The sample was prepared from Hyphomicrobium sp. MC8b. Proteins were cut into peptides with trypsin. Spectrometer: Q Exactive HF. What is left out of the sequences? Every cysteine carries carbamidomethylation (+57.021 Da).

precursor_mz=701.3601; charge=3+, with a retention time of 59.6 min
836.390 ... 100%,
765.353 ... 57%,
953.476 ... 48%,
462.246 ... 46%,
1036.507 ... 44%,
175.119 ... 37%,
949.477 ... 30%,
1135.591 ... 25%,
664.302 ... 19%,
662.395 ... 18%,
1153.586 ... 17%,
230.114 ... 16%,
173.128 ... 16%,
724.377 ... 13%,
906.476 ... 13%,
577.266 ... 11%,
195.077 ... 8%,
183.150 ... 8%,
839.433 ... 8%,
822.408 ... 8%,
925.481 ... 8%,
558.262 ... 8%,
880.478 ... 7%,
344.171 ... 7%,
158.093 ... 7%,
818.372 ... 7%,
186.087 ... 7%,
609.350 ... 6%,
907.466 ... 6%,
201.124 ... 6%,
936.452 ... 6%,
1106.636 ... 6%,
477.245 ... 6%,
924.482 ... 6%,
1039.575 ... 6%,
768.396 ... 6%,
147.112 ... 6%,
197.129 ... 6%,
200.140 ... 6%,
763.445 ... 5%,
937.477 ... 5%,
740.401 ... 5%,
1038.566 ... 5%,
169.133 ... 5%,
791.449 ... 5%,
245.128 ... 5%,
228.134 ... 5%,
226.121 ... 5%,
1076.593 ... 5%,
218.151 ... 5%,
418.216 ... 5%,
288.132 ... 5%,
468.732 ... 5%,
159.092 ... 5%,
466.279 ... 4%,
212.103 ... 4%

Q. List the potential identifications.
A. TQDGRPIANLSIATSDTWR
Confidence in the match: confident

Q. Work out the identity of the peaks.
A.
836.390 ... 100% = y7,
765.353 ... 57% = y6,
953.476 ... 48% = b9,
462.246 ... 46% = y3,
1036.507 ... 44% = y9,
175.119 ... 37% = y1,
949.477 ... 30% = y8,
1135.591 ... 25% = b11-H2O,
664.302 ... 19% = y5,
662.395 ... 18% = none,
1153.586 ... 17% = b11,
230.114 ... 16% = b2,
173.128 ... 16% = internal-LS-CO,
724.377 ... 13% = y13(2+),
906.476 ... 13% = none,
577.266 ... 11% = y4,
195.077 ... 8% = none,
183.150 ... 8% = none,
839.433 ... 8% = b8,
822.408 ... 8% = b8-NH3,
925.481 ... 8% = a9,
558.262 ... 8% = b5,
880.478 ... 7% = none,
344.171 ... 7% = y2-NH3,
158.093 ... 7% = y1-NH3,
818.372 ... 7% = y7-H2O,
186.087 ... 7% = internal-AN,
609.350 ... 6% = none,
907.466 ... 6% = none,
201.124 ... 6% = internal-LS,
936.452 ... 6% = b9-NH3,
1106.636 ... 6% = none,
477.245 ... 6% = b9(2+),
924.482 ... 6% = none,
1039.575 ... 6% = none,
768.396 ... 6% = b7,
147.112 ... 6% = none,
197.129 ... 6% = none,
200.140 ... 6% = internal-NL-CO,
763.445 ... 5% = none,
937.477 ... 5% = none,
740.401 ... 5% = a7,
1038.566 ... 5% = none,
169.133 ... 5% = none,
791.449 ... 5% = none,
245.128 ... 5% = none,
228.134 ... 5% = internal-NL,
226.121 ... 5% = none,
1076.593 ... 5% = none,
218.151 ... 5% = none,
418.216 ... 5% = none,
288.132 ... 5% = internal-TW,
468.732 ... 5% = b9-NH3(2+),
159.092 ... 5% = Imm-W,
466.279 ... 4% = none,
212.103 ... 4% = b2-H2O

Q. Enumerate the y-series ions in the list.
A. y1, y3, y4, y5, y6, y7, y8, y9 and y13.

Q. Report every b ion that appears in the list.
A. b2, b5, b7, b8, b9 and b11.

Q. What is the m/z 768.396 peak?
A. The ion b7 gives the peak at m/z 768.396; it corresponds to the first 7 residues (TQDGRPI), charge 1+.